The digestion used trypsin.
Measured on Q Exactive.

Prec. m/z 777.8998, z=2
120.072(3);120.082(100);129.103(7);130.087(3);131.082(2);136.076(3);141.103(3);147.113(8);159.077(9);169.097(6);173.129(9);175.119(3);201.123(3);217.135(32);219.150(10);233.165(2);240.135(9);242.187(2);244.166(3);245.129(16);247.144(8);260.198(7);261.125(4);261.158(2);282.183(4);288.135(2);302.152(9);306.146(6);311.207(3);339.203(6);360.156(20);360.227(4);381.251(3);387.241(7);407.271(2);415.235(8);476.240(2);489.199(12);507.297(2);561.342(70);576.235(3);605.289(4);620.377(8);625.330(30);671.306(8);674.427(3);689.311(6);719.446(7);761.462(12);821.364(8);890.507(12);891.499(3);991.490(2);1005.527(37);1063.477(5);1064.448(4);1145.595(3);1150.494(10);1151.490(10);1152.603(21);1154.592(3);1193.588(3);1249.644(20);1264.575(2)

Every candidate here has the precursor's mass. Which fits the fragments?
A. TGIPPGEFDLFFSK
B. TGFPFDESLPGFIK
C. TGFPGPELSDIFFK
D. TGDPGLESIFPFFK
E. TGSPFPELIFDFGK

TGFPFDESLPGFIK, labeled B. How many b and y ions match? 2 for A, 13 for B, 6 for C, 2 for D and 2 for E.

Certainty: 99%
Peak labels: 147.113 is y1; 260.198 is y2; 407.271 is y3; 561.342 is y5; 674.427 is y6; 761.462 is y7; 890.507 is y8; 1005.527 is y9; 1152.603 is y10; 1249.644 is y11; 625.330 is y11++; 159.077 is b2; 306.146 is b3; 129.103 is y1-H2O; 130.087 is y1-NH3; 242.187 is y2-H2O; 288.135 is b3-H2O; 131.082 is a2; 173.129 is int(SL-CO); 201.123 is int(SL); 217.135 is int(FP-CO); 245.129 is int(FP); 302.152 is int(GFP); 360.156 is int(PFD); 415.235 is int(LPGF); 489.199 is int(PFDE); 576.235 is int(PFDES); 120.082 is F immonium